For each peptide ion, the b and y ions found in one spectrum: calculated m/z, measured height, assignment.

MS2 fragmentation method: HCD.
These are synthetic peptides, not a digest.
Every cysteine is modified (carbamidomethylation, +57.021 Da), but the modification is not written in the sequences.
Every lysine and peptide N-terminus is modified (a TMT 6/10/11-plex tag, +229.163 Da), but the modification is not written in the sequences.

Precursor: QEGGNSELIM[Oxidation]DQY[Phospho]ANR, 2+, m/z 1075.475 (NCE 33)
175.119, int 43 "y1"
289.162, int 13 "y2"
358.229, int 74 "b1"
360.199, int 17 "y3"
487.271, int 72 "b2"
544.293, int 17 "b3"
601.314, int 16 "b4"
603.229, int 14 "y4"
731.287, int 100 "y5"
802.389, int 16 "b6"
846.314, int 23 "y6"
931.432, int 60 "b7"
993.350, int 14 "y7"
1044.516, int 82 "b8"
1106.434, int 9 "y8"
1157.600, int 65 "b9"
1219.518, int 7 "y9"
1304.635, int 7 "b10"
1419.662, int 25 "b11"
1435.592, int 5 "y11"
1547.721, int 3 "b12"
1663.678, int 7 "y14"
1975.831, int 2 "b15"

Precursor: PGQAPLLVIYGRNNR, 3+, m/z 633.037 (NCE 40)
175.119, int 48 "y1"
289.162, int 4 "y2"
308.667, int 1 "y5^2+"
384.244, int 7 "b2"
390.199, int 6 "y6^2+"
403.205, int 9 "y3"
446.741, int 3 "y7^2+"
496.275, int 4 "y8^2+"
512.303, int 44 "b3"
552.817, int 4 "y9^2+"
583.340, int 100 "b4"
609.359, int 2 "y10^2+"
657.886, int 17 "y11^2+"
680.393, int 7 "b5"
693.404, int 9 "y12^2+"
747.953, int 3 "b12^2+"
757.434, int 4 "y13^2+"
779.391, int 11 "y6"
785.944, int 8 "y14^2+"
793.477, int 72 "b6"
804.975, int 2 "b13^2+"
861.996, int 18 "b14^2+"
892.475, int 12 "y7"
906.561, int 39 "b7"
991.543, int 9 "y8"
1005.629, int 15 "b8"
1104.627, int 4 "y9"
1217.711, int 2 "y10"
1314.764, int 12 "y11"
1385.801, int 2 "y12"

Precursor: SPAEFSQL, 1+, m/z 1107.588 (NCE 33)
260.160, int 3 "y2"
317.202, int 83 "b1"
347.193, int 3 "y3"
414.255, int 3 "b2"
485.292, int 31 "b3"
494.261, int 2 "y4"
614.335, int 100 "b4"
761.403, int 50 "b5"
791.393, int 29 "y7"
848.435, int 33 "b6"
976.494, int 23 "b7"

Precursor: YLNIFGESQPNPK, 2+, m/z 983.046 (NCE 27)
393.234, int 29 "b1"
473.328, int 100 "y2"
506.318, int 29 "b2"
620.361, int 29 "b3"
684.424, int 100 "y4"
733.445, int 43 "b4"
880.513, int 29 "b5"
899.515, int 29 "y6"
1066.577, int 29 "b7"
1085.579, int 29 "y8"
1232.647, int 29 "y9"
1281.668, int 43 "b9"
1459.774, int 14 "y11"
1492.763, int 29 "b11"

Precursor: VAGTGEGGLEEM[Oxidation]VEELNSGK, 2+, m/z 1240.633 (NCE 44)
329.239, int 100 "b1"
376.276, int 30 "y1"
400.276, int 53 "b2"
433.297, int 42 "y2"
457.297, int 40 "b3"
520.329, int 42 "y3"
558.345, int 26 "b4"
615.366, int 23 "b5"
634.372, int 35 "y4"
744.409, int 34 "b6"
747.456, int 25 "y5"
801.430, int 23 "b7"
840.422, int 5 "y13^2+"
858.452, int 53 "b8"
876.499, int 16 "y6"
971.536, int 24 "b9"
1005.541, int 13 "y7"
1100.578, int 27 "b10"
1104.610, int 6 "y8"
1229.621, int 21 "b11"

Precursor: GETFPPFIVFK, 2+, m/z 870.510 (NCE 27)
287.192, int 6 "b1"
376.276, int 32 "y1"
416.234, int 29 "b2"
490.313, int 1 "y6^2+"
517.282, int 32 "b3"
523.344, int 36 "y2"
538.839, int 30 "y7^2+"
622.413, int 22 "y3"
664.350, int 100 "b4"
735.497, int 7 "y4"
761.403, int 7 "b5"
882.565, int 2 "y5"
979.618, int 9 "y6"
1005.524, int 5 "b7"
1076.671, int 44 "y7"
1118.608, int 6 "b8"
1217.677, int 6 "b9"
1223.739, int 4 "y8"
1324.787, int 3 "y9"
1364.745, int 2 "b10"

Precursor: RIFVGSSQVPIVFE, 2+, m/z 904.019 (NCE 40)
148.060, int 7 "y1"
295.129, int 23 "y2"
386.271, int 7 "b1"
394.197, int 2 "y3"
488.793, int 9 "b7^2+"
499.355, int 2 "b2"
552.822, int 100 "b8^2+"
602.356, int 41 "b9^2+"
604.334, int 2 "y5"
646.424, int 2 "b3"
650.882, int 12 "b10^2+"
707.424, int 4 "b11^2+"
745.492, int 2 "b4"
802.514, int 1 "b5"
889.546, int 1 "b6"
976.578, int 8 "b7"
1104.636, int 20 "b8"
1203.705, int 9 "b9"

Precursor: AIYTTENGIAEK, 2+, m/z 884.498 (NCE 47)
301.207, int 100 "b1"
376.276, int 19 "y1"
414.291, int 42 "b2"
505.318, int 7 "y2"
576.355, int 11 "y3"
577.355, int 18 "b3"
678.402, int 6 "b4"
746.461, int 2 "y5"
779.450, int 3 "b5"
908.493, int 3 "b6"
1022.536, int 2 "b7"
1079.557, int 1 "b8"

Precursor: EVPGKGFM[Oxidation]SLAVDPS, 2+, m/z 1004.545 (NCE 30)
203.103, int 21 "y2"
318.130, int 9 "y3"
359.213, int 19 "b1"
458.281, int 31 "b2"
587.355, int 4 "b7^2+"
660.873, int 3 "b8^2+"
704.389, int 7 "b9^2+"
760.931, int 18 "b10^2+"
796.450, int 38 "b11^2+"
845.984, int 31 "b12^2+"
903.497, int 100 "b13^2+"
969.613, int 1 "b5"

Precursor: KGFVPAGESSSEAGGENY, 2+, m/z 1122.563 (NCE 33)
182.081, int 4 "y1"
296.124, int 15 "y2"
425.167, int 2 "y3"
539.210, int 4 "y5"
587.428, int 20 "b1"
610.247, int 8 "y6"
644.450, int 7 "b2"
666.390, int 13 "b9^2+"
709.906, int 15 "b10^2+"
739.289, int 1 "y7"
753.422, int 18 "b11^2+"
791.518, int 47 "b3"
817.943, int 66 "b12^2+"
826.321, int 1 "y8"
853.462, int 47 "b13^2+"
881.972, int 30 "b14^2+"
890.586, int 100 "b4"
910.483, int 27 "b15^2+"
913.353, int 2 "y9"
975.004, int 31 "b16^2+"
987.639, int 2 "b5"
1000.385, int 1 "y10"
1032.026, int 21 "b17^2+"
1058.676, int 13 "b6"
1115.698, int 6 "b7"
1186.449, int 1 "y12"
1244.740, int 14 "b8"
1331.772, int 7 "b9"
1354.539, int 12 "y14"
1418.804, int 6 "b10"
1505.836, int 2 "b11"
1634.879, int 7 "b12"
1705.916, int 3 "b13"
1762.938, int 1 "b14"

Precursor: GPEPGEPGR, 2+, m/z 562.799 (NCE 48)
175.119, int 50 "y1"
232.140, int 4 "y2"
287.192, int 31 "b1"
306.659, int 1 "y6^2+"
329.193, int 100 "y3"
384.244, int 6 "b2"
458.236, int 2 "y4"
513.287, int 47 "b3"
515.257, int 3 "y5"
610.340, int 3 "b4"
612.310, int 48 "y6"
667.361, int 16 "b5"
741.353, int 1 "y7"
796.404, int 10 "b6"
838.405, int 4 "y8"